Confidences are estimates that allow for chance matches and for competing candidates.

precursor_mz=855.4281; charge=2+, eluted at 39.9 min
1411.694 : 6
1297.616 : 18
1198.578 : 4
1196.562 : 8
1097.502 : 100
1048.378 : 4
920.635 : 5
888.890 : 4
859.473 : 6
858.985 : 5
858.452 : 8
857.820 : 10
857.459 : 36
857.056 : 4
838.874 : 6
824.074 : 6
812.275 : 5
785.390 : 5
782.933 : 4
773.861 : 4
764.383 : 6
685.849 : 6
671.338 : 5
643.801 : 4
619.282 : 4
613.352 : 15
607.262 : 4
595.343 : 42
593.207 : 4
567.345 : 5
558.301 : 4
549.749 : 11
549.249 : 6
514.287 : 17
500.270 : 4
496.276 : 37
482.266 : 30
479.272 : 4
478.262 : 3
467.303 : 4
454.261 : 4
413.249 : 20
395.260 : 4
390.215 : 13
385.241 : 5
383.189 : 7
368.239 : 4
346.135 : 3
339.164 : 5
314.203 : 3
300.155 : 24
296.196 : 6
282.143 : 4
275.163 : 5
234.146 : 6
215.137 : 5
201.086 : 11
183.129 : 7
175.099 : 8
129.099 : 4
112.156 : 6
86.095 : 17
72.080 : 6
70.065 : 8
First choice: EAVITVPAYFNDSQR (firm)
PTMs: none
Molecular formula: C76H116N20O25
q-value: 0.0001
Protein: Chaperone protein DnaK (dnaK, G4T2C5)
Order taken from the database: E1-A2, P7-F10, N11-D12, S13-R15
Fragment ions: 390.215 y3 | 619.282 y5 | 1097.502 y9 | 549.249 y9^2 | 1196.562 y10 | 1297.616 y11 | 201.086 b2 | 300.155 b3 | 514.287 b5 | 613.352 b6 | 282.143 b3-H2O | 496.276 b5-H2O | 595.343 b6-H2O | 215.137 int IT | 385.241 int AVIT | 70.065 imm(P) | 72.080 imm(V) | 86.095 imm(L/I)

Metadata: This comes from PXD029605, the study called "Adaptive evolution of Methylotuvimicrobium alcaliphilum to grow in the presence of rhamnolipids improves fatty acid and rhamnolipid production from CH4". The sample material stems from Methylotuvimicrobium alcaliphilum 20Z. Enzyme used for proteolysis: trypsin. Note that the instrument was 6550 iFunnel Q-TOF LC/MS.